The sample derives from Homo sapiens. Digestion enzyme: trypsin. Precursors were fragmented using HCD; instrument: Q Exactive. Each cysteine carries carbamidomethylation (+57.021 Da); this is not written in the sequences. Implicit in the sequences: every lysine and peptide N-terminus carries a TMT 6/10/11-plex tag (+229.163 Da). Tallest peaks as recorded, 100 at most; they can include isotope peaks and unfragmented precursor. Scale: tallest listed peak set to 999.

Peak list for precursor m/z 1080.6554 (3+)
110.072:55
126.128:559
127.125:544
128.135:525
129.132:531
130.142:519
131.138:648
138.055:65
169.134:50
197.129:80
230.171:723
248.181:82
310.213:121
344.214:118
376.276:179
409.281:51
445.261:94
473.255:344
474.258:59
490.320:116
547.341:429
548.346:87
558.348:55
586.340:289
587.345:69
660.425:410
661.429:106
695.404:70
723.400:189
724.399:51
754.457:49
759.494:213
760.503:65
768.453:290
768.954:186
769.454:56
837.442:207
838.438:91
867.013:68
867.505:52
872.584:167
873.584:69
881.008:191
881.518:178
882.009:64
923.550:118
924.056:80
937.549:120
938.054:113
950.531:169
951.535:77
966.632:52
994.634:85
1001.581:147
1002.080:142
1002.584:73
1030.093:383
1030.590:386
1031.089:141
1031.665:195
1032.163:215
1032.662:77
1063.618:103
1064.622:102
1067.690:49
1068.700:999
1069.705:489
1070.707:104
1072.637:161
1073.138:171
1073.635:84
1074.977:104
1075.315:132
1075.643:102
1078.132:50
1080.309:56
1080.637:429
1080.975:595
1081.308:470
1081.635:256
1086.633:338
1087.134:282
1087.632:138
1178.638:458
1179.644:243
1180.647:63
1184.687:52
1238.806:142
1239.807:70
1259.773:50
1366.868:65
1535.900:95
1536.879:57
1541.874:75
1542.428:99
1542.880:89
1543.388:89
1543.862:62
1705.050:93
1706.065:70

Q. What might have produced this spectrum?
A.
#1 NELHNLLDKPQLQGIPVLVLGNK | 99%

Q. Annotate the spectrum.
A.
376.276,y1
490.320,y2
547.341,y3
660.425,y4
759.494,y5
872.584,y6
1068.700,y8
1238.806,y10
1366.868,y11
1705.050,y14
1031.665,y15++
344.214,b1
473.255,b2
586.340,b3
723.400,b4
837.442,b5
950.531,b6
1063.618,b7
1178.638,b8
1535.900,b9
768.453,b9++
881.008,b11++
937.549,b12++
1001.581,b13++
1030.093,b14++
1086.633,b15++
1184.687,b17++
445.261,a2
558.348,a3
695.404,a4
1074.977,p-NH3+++
169.134,int PV-CO
197.129,int PV
310.213,int IPV
409.281,int PVLV
110.072,immonium H
230.171,tag ion
126.128,reporter ion
127.125,reporter ion
128.135,reporter ion
129.132,reporter ion
130.142,reporter ion
131.138,reporter ion
474.258,b2 iso1
548.346,y3 iso1
587.345,b3 iso1
661.429,y4 iso1
724.399,b4 iso1
760.503,y5 iso1
768.954,b9++ iso1
769.454,b9++ iso2
838.438,b5 iso1
873.584,y6 iso1
938.054,b12++ iso1
951.535,b6 iso1
1002.080,b13++ iso1
1002.584,b13++ iso2
1030.590,b14++ iso1
1031.089,b14++ iso2
1032.163,y15++ iso1
1032.662,y15++ iso2
1064.622,b7 iso1
1069.705,y8 iso1
1070.707,y8 iso2
1075.315,p-NH3+++ iso1
1075.643,p-NH3+++ iso2
1087.134,b15++ iso1
1087.632,b15++ iso2
1179.644,b8 iso1
1180.647,b8 iso2
1239.807,y10 iso1
1706.065,y14 iso1